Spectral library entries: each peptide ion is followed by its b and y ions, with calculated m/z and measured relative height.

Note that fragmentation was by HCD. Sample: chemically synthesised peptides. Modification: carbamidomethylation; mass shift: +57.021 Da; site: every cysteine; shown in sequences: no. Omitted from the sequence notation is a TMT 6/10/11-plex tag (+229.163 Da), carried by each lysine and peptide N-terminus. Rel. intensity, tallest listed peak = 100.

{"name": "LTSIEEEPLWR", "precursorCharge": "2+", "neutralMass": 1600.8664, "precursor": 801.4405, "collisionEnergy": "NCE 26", "mass": [175.119, 343.254, 361.198, 444.302, 531.334, 571.335, 644.418, 700.378, 773.461, 829.420, 902.503, 958.463, 1031.546, 1071.547, 1128.599, 1158.579, 1241.683, 1259.627, 1427.762], "h": [41, 56, 6, 22, 16, 100, 17, 35, 35, 22, 37, 14, 74, 8, 3, 15, 19, 39, 8], "ann": ["y1", "b1", "y2", "b2", "b3", "y4", "b4", "y5", "b5", "y6", "b6", "y7", "b7", "y8", "b8", "y9", "b9", "y10", "b10"]}

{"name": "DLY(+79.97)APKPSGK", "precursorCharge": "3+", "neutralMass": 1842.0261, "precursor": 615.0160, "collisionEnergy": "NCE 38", "mass": [309.195, 345.197, 376.276, 433.297, 458.281, 487.824, 520.329, 536.350, 571.869, 613.833, 617.382, 693.383, 701.311, 734.386, 749.925, 772.348, 869.401, 1226.659], "h": [2, 27, 5, 7, 10, 2, 6, 31, 12, 83, 100, 6, 9, 1, 11, 11, 1, 1], "ann": ["y4++", "b1", "y1", "y2", "b2", "y5++", "y3", "y6++", "y7++", "b6++", "y4", "y8++", "b3", "b9++", "y9++", "b4", "b5", "b6"]}

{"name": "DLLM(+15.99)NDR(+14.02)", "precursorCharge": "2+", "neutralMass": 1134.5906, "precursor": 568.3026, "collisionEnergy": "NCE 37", "mass": [189.135, 304.162, 345.197, 418.204, 458.281, 565.240, 571.365, 678.324, 718.401, 791.408, 832.444, 947.471], "h": [100, 3, 36, 6, 28, 1, 33, 1, 3, 3, 1, 4], "ann": ["y1", "y2", "b1", "y3", "b2", "y4", "b3", "y5", "b4", "y6", "b5", "b6"]}

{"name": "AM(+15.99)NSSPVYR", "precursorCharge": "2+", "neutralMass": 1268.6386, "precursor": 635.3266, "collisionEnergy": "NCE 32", "mass": [175.119, 301.207, 736.350, 822.410, 932.471], "h": [100, 33, 67, 33, 67], "ann": ["y1", "b1", "b5", "y7", "b7"]}

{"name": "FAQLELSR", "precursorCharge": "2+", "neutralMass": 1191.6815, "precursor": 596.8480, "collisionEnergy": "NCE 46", "mass": [175.119, 262.151, 309.184, 375.235, 377.239, 448.276, 504.278, 576.334, 617.362, 689.418, 745.420, 816.457, 818.461], "h": [66, 13, 2, 28, 37, 44, 7, 100, 6, 31, 4, 11, 24], "ann": ["y1", "y2", "y5++", "y3", "b1", "b2", "y4", "b3", "y5", "b4", "y6", "y7", "b5"]}

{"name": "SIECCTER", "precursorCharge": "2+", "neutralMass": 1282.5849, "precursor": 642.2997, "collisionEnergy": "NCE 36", "mass": [175.119, 317.202, 430.286, 559.329, 719.360, 725.271, 854.313, 879.390, 967.397, 980.438, 1109.480], "h": [100, 34, 14, 62, 41, 49, 28, 33, 32, 28, 38], "ann": ["y1", "b1", "b2", "b3", "b4", "y5", "y6", "b5", "y7", "b6", "b7"]}

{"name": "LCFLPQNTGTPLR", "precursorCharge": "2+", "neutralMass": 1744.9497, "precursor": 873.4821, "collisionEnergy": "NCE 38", "mass": [175.119, 288.203, 343.254, 385.256, 486.303, 503.285, 543.325, 644.373, 650.353, 758.416, 763.437, 860.490, 886.474, 983.527, 988.549, 1096.611, 1102.592, 1203.639, 1243.679, 1260.661, 1361.708, 1403.710, 1571.845], "h": [52, 2, 76, 33, 5, 86, 13, 9, 96, 8, 100, 2, 5, 80, 10, 17, 6, 3, 15, 3, 5, 27, 3], "ann": ["y1", "y2", "b1", "y3", "y4", "b2", "y5", "y6", "b3", "y7", "b4", "b5", "y8", "y9", "b6", "y10", "b7", "b8", "y11", "b9", "b10", "y12", "b12"]}

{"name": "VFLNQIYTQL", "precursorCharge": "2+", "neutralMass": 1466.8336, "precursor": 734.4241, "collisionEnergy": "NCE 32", "mass": [132.102, 260.160, 329.239, 476.307, 524.271, 589.391, 703.434, 831.493, 944.577, 1107.640, 1208.688], "h": [2, 15, 8, 21, 2, 20, 26, 100, 58, 20, 7], "ann": ["y1", "y2", "b1", "b2", "y4", "b3", "b4", "b5", "b6", "b7", "b8"]}

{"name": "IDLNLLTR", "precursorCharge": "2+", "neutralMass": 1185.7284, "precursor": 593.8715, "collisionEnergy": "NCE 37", "mass": [175.119, 276.167, 343.254, 389.251, 458.281, 502.335, 571.365, 616.378, 685.408, 729.462, 798.492, 844.489, 911.576, 1012.624], "h": [62, 10, 21, 6, 68, 6, 22, 9, 100, 84, 80, 41, 33, 17], "ann": ["y1", "y2", "b1", "y3", "b2", "y4", "b3", "y5", "b4", "y6", "b5", "y7", "b6", "b7"]}